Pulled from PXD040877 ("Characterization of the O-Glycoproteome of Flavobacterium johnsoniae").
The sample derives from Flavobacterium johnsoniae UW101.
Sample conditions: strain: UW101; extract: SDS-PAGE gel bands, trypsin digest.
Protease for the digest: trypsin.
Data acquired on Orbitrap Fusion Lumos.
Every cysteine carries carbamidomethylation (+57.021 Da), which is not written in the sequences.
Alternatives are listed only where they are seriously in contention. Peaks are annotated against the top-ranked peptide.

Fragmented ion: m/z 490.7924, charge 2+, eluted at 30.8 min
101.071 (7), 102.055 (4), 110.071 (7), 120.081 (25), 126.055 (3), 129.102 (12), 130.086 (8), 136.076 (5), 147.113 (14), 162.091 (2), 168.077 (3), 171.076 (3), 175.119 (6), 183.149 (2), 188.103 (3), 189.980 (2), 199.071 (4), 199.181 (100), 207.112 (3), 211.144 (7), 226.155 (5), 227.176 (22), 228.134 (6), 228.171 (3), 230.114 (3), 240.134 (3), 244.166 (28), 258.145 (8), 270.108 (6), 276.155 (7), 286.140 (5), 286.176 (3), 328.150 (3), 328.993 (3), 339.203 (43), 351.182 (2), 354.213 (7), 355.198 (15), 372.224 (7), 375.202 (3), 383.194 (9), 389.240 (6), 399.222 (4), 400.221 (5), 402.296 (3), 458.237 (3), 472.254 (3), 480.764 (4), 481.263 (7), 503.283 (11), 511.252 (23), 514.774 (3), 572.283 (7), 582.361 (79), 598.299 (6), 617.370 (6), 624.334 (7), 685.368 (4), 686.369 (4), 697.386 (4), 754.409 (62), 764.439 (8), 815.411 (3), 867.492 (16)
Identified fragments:
199.181	a2
582.361	y5
754.409	y7
339.203	PLQ internal
244.166	y2
227.176	b2
867.492	y8
355.198	y3-NH3
147.113	y1
129.102	y1-H2O
383.194	LGDP internal
130.086	y1-NH3
372.224	y3
354.213	y3-H2O
101.071	immonium Q
211.144	PL internal
270.108	GDP internal
286.140	LGD internal
226.155	y2-H2O
399.222	b4
697.386	y6
183.149	PL-CO internal
Candidate: LLGDPLQPK
Confidence in the match: 99%
PTMs: none
Chemical formula: C45H77N11O13
Calculated monoisotopic mass: 979.5702 Da
Explained intensity: 67%
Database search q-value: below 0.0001